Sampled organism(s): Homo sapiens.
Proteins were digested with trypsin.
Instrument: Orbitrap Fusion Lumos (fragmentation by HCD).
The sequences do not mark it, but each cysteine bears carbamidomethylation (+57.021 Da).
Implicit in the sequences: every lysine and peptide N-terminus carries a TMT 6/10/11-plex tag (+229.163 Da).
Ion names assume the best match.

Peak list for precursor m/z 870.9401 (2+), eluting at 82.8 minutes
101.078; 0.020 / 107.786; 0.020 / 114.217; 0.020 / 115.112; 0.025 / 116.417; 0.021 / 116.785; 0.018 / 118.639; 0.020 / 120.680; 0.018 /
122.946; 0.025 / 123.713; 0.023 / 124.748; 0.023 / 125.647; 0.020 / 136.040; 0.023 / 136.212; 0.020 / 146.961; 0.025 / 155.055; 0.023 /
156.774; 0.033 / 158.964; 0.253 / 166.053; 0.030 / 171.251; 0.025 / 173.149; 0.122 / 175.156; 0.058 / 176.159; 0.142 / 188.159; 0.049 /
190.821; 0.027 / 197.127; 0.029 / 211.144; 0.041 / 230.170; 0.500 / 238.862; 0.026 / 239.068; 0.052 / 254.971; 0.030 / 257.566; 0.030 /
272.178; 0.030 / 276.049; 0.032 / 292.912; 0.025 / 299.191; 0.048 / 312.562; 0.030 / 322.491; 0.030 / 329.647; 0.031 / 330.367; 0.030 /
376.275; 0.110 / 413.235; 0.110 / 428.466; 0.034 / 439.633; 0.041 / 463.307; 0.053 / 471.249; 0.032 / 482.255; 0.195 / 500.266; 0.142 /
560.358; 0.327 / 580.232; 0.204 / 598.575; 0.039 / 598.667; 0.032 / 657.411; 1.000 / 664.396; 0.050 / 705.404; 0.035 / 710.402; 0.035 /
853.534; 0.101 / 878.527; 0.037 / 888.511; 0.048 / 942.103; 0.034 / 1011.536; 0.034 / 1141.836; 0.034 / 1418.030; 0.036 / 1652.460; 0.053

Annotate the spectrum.
y1 376.275, y2 463.307, y3 560.358, y4 657.411, y6 853.534, b2-H3PO4 413.235, b3-H3PO4 580.232, whole tag 230.170

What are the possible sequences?
S[+79.9663]NS[+79.9663]PLPVPPSK
Estimated confidence: 99%

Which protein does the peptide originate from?
Serine/arginine-rich splicing factor 6 (SRSF6, Q13247), residues 301 to 311.

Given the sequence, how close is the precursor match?
Compared with the calculated m/z (870.9406), the error amounts to -0.5 ppm.

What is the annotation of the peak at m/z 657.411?
What appears at m/z 657.411 is y4, namely the last 4 residues (PPSK), charge 1+.